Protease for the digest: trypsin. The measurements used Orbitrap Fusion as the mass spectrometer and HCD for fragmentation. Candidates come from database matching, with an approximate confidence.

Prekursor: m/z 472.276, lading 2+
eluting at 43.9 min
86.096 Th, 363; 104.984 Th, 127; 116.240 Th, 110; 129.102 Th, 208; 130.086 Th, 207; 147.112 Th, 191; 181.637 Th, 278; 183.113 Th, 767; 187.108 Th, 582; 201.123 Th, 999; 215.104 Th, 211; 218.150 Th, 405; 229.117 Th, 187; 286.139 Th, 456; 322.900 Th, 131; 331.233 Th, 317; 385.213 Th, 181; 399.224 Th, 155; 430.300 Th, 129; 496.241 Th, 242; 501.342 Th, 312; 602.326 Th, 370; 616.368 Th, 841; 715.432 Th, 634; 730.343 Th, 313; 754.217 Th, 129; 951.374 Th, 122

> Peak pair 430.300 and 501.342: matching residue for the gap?
Gap of 71.042 observed, consistent with residue mass 71.037 for alanine (A).

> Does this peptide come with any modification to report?
Modifications to report: none.

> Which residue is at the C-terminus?
Lysine (K)

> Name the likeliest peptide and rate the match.
1) EVVDAVIAK (prob. 0.99)

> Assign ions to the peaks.
86.096: Imm-L/I | 129.102: y1-H2O | 130.086: y1-NH3 | 147.112: y1 | 187.108: int VD-CO | 201.123: a2 | 215.104: int VD | 218.150: y2 | 229.117: b2 | 286.139: int VDA | 331.233: y3 | 399.224: int DAVI | 430.300: y4 | 496.241: b5-H2O | 501.342: y5 | 616.368: y6 | 715.432: y7